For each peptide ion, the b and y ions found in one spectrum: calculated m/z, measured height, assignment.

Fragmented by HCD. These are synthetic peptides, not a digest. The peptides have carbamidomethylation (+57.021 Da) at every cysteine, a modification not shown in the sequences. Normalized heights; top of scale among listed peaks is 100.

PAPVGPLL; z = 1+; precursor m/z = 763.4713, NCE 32
169.097 : 20 = b2
245.186 : 5 = y2
266.150 : 64 = b3
342.239 : 75 = y3
365.218 : 20 = b4
399.260 : 29 = y4
422.240 : 100 = b5
498.329 : 3 = y5
519.293 : 7 = b6
595.381 : 89 = y6
632.377 : 20 = b7
666.419 : 17 = y7

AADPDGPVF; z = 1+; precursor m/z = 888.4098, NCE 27
258.108 : 7 = b3
265.155 : 2 = y2
355.161 : 3 = b4
362.207 : 28 = y3
419.229 : 22 = y4
470.188 : 4 = b5
527.210 : 25 = b6
534.256 : 2 = y5
624.262 : 8 = b7
631.309 : 100 = y6
723.331 : 43 = b8
746.336 : 23 = y7

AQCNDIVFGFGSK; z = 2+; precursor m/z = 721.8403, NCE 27
147.113 : 6 = y1
200.103 : 51 = b2
234.145 : 4 = y2
291.166 : 21 = y3
360.134 : 14 = b3
438.235 : 8 = y4
474.177 : 2 = b4
495.256 : 36 = y5
589.203 : 6 = b5
622.292 : 23 = y11++
642.325 : 59 = y6
686.322 : 6 = y12++
702.288 : 6 = b6
741.393 : 54 = y7
801.356 : 3 = b7
854.477 : 24 = y8
948.424 : 3 = b8
969.504 : 22 = y9
1083.547 : 38 = y10
1152.514 : 3 = b10
1243.578 : 100 = y11

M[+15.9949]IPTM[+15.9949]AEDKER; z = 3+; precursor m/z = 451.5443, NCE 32
175.119 : 21 = y1
216.632 : 2 = y3++
261.127 : 13 = b2
274.145 : 7 = y4++
304.162 : 8 = y2
374.185 : 3 = y6++
432.257 : 29 = y3
447.703 : 18 = y7++
498.227 : 38 = y8++
546.753 : 100 = y9++
603.295 : 5 = y10++
676.326 : 18 = y5
747.363 : 41 = y6
894.399 : 18 = y7
995.446 : 15 = y8

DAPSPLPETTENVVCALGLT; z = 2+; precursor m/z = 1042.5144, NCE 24
120.066 : 3 = y1
187.071 : 1 = b2
233.150 : 10 = y2
284.124 : 6 = b3
290.171 : 8 = y3
371.156 : 30 = b4
403.255 : 18 = y4
468.209 : 6 = b5
474.292 : 6 = y5
581.293 : 100 = b6
634.323 : 24 = y6
678.346 : 2 = b7
733.391 : 10 = y7
807.388 : 10 = b8
908.436 : 12 = b9
1009.484 : 6 = b10
1075.545 : 2 = y10
1138.526 : 9 = b11
1176.593 : 2 = y11
1252.569 : 11 = b12
1351.638 : 38 = b13
1450.706 : 52 = b14
1503.736 : 19 = y14
1610.737 : 9 = b15
1681.774 : 16 = b16
1713.873 : 4 = y16
1794.858 : 9 = b17
1851.879 : 5 = b18

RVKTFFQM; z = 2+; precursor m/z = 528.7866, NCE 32
150.058 : 29 = y1
256.177 : 10 = b2
278.117 : 31 = y2
316.698 : 4 = b5++
384.272 : 21 = b3
390.232 : 19 = b6++
425.185 : 8 = y3
454.261 : 31 = b7++
485.319 : 15 = b4
632.388 : 65 = b5
779.456 : 100 = b6
801.396 : 2 = y6
907.515 : 21 = b7

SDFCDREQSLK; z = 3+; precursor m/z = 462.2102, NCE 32
147.113 : 31 = y1
203.066 : 25 = b2
260.197 : 10 = y2
347.229 : 7 = y3
380.719 : 7 = y6++
438.233 : 14 = y7++
475.287 : 3 = y4
518.248 : 48 = y8++
591.782 : 100 = y9++
604.330 : 2 = y5
649.296 : 34 = y10++
760.431 : 3 = y6
875.458 : 5 = y7
1035.489 : 4 = y8
1038.395 : 5 = b8

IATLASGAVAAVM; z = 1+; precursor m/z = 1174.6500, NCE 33
150.058 : 4 = y1
185.128 : 32 = b2
249.127 : 11 = y2
286.176 : 100 = b3
391.201 : 5 = y4
399.260 : 22 = b4
470.297 : 33 = b5
557.329 : 11 = b6
614.351 : 44 = b7
685.388 : 88 = b8
784.456 : 36 = b9
855.493 : 29 = b10
926.531 : 7 = b11

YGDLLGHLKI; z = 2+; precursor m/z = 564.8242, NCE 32
132.102 : 30 = y1
221.092 : 24 = b2
260.197 : 28 = y2
336.119 : 100 = b3
373.281 : 11 = y3
449.203 : 11 = b4
454.782 : 6 = y8++
483.293 : 5 = y9++
499.277 : 9 = b9++
510.340 : 9 = y4
567.361 : 45 = y5
680.445 : 43 = y6
756.367 : 13 = b7
793.529 : 22 = y7
869.452 : 14 = b8
908.556 : 31 = y8
965.578 : 52 = y9
997.547 : 13 = b9

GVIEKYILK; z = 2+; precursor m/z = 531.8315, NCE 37
147.113 : 78 = y1
157.097 : 53 = b2
260.197 : 51 = y2
270.181 : 28 = b3
332.723 : 3 = y5++
373.281 : 35 = y3
397.245 : 4 = y6++
399.224 : 18 = b4
453.787 : 40 = y7++
503.321 : 5 = y8++
527.319 : 9 = b5
536.344 : 53 = y4
664.439 : 70 = y5
690.382 : 41 = b6
793.482 : 100 = y6
803.466 : 23 = b7
906.566 : 64 = y7
916.550 : 5 = b8

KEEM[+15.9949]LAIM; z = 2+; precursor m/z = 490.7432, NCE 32
150.058 : 100 = y1
258.145 : 4 = b2
263.142 : 29 = y2
267.615 : 12 = b4++
324.157 : 8 = b5++
359.676 : 4 = b6++
387.187 : 4 = b3
534.223 : 43 = b4
647.307 : 66 = b5
718.344 : 89 = b6
831.428 : 27 = b7

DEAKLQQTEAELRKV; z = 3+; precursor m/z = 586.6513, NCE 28
118.086 : 4 = y1
245.077 : 81 = b2
246.181 : 6 = y2
258.187 : 4 = y4++
316.114 : 14 = b3
322.708 : 7 = y5++
343.179 : 5 = b6++
358.227 : 28 = y6++
402.282 : 12 = y3
407.209 : 17 = b7++
422.748 : 11 = y7++
444.209 : 7 = b4
457.733 : 20 = b8++
473.272 : 20 = y8++
515.366 : 32 = y4
522.254 : 12 = b9++
537.301 : 14 = y9++
557.293 : 12 = b5
557.772 : 3 = b10++
601.330 : 14 = y10++
644.409 : 40 = y5
657.872 : 49 = y11++
685.352 : 30 = b6
715.446 : 93 = y6
721.920 : 38 = y12++
756.886 : 6 = b13++
757.438 : 100 = y13++
813.410 : 18 = b7
820.934 : 7 = b14++
844.489 : 51 = y7
914.458 : 6 = b8
945.536 : 33 = y8
1043.500 : 8 = b9
1073.595 : 6 = y9